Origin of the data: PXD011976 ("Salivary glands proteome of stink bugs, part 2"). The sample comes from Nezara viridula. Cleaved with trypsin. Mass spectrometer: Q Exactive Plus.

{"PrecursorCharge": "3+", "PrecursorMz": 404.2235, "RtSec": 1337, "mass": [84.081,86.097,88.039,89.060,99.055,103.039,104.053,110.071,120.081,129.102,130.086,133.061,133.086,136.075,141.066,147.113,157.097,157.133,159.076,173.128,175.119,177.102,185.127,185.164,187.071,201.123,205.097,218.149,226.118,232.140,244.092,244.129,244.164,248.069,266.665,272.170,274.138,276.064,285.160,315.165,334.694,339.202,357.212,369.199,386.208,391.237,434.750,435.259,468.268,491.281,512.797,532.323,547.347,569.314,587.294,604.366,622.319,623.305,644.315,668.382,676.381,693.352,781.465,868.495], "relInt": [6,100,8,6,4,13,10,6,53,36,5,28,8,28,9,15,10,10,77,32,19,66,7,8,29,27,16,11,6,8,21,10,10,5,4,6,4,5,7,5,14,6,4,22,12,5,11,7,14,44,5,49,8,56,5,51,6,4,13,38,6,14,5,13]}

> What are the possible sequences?
  DAGVSLVTVHGR (confidence 99%)

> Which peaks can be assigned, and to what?
86.10	imm(L/I)
88.04	a1
110.07	imm(H)
159.08	a2
175.12	y1
187.07	b2
226.12	int GVS-H2O
232.14	y2
244.09	b3
244.13	int GVS
285.16	y5++
315.17	int AGVS
334.69	y6++
357.21	int GVSL
369.20	y3
391.24	y7++
434.75	y8++
468.27	y4
512.80	y10++
569.31	y5
668.38	y6
781.47	y7
868.50	y8

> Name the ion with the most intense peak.
The ion imm(L/I) gives the peak at m/z 86.097; it corresponds to the immonium ion of leucine or isoleucine.

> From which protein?
tRNA-dihydrouridine(47) synthase [NAD(P)(+)] (NEZAVI_LOCUS5123, A0A9P0E9H5), residues 366 to 377.

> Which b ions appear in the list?
b2 and b3.